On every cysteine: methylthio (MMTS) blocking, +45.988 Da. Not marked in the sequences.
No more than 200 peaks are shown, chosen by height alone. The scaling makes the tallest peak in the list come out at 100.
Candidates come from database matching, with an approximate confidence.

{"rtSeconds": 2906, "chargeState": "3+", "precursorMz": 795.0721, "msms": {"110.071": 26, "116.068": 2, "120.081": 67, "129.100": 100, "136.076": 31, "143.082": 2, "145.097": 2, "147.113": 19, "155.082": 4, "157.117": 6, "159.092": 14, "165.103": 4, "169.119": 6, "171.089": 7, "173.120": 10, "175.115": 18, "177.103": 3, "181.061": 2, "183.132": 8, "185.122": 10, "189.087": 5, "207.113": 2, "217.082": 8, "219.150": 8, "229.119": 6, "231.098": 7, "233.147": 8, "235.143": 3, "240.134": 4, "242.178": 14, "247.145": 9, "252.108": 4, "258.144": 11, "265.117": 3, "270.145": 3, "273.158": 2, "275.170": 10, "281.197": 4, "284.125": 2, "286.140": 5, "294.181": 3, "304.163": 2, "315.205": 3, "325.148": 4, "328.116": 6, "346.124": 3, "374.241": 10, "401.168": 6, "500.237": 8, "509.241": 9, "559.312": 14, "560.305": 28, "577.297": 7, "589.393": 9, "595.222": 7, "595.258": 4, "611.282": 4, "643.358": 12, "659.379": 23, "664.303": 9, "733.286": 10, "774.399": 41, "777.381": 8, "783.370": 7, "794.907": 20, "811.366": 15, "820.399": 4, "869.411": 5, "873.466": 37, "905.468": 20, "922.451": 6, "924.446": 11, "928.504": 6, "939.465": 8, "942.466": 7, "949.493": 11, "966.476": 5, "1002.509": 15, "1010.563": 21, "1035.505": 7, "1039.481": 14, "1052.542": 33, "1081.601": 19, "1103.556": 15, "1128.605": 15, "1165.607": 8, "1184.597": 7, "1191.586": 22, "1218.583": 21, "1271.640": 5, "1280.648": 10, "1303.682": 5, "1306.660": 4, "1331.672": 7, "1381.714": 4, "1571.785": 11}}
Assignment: LKPGSTYSAFIDTEVDVGEVQK, near certain, 99%
Elemental formula: C106H167N25O37 | Theoretical neutral mass: 2382.1955 Da | Precursor error: -0.4 ppm | Cleavages seen: 12 of 21 | Observed mass: 2382.194 Da
Annotation:
m/z 147.113: y1
m/z 275.170: y2
m/z 374.241: y3
m/z 560.305: y5
m/z 659.379: y6
m/z 774.399: y7
m/z 873.466: y8
m/z 1002.509: y9
m/z 1103.556: y10
m/z 1218.583: y11
m/z 1331.672: y12
m/z 905.468: b9
m/z 1052.542: b10
m/z 1280.648: b12
m/z 1381.714: b13
m/z 258.144: y2-NH3
m/z 233.147: b5-H2O(2+)
m/z 1035.505: b10-NH3
m/z 155.082: internal PG
m/z 189.087: internal ST
m/z 217.082: internal DT
m/z 229.119: internal ID
m/z 231.098: internal TE
m/z 265.117: internal TY
m/z 286.140: internal VGE
m/z 328.116: internal DTE-H2O
m/z 346.124: internal DTE
m/z 401.168: internal DVGE
m/z 120.081: imm. F
m/z 136.076: imm. Y

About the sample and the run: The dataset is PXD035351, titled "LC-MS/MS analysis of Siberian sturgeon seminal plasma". Sample: Acipenser baerii. Experimental condition: material: seminal plasma; treatment: LH-RH injection. Enzymatic digestion was performed using trypsin. Run on Orbitrap Exploris 480.